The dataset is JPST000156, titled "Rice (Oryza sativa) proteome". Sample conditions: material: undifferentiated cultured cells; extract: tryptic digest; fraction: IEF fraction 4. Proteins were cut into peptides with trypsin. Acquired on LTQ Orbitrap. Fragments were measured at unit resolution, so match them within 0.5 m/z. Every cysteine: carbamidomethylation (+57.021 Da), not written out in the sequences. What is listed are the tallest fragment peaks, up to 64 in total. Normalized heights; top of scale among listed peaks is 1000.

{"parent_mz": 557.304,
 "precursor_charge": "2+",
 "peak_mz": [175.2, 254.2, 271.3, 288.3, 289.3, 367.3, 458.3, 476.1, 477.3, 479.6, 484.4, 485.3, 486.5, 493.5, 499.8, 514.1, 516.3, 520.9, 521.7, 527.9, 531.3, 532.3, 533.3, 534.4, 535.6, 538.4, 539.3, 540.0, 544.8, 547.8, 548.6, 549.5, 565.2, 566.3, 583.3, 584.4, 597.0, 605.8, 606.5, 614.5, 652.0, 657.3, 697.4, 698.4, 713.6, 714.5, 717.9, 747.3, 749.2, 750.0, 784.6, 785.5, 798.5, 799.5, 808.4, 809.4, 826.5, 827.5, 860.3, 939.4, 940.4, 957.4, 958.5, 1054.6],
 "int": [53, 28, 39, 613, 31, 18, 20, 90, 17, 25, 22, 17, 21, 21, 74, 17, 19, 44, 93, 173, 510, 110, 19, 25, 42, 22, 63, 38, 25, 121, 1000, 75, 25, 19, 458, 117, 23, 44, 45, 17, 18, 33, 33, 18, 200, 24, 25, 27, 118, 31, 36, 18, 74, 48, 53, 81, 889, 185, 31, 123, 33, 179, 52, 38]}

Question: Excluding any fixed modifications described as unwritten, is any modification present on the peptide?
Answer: No modification to report.

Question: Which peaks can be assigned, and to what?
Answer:
175.2	y1
254.2	b2
288.3	y2
531.3	y4
532.3	y4 iso1
548.6	parent-H2O++
565.2	b5-H2O
583.3	b5
584.4	b5 iso1
697.4	b6
698.4	b6 iso1
747.3	y6
798.5	a7
808.4	b7-H2O
809.4	b7-NH3
826.5	b7
827.5	b7 iso1
860.3	y7
939.4	b8
957.4	y8
958.5	y8 iso1

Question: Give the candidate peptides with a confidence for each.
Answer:
1. RPITDNEIR (near certain, 99%)

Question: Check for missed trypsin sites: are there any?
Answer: Missed sites: 0.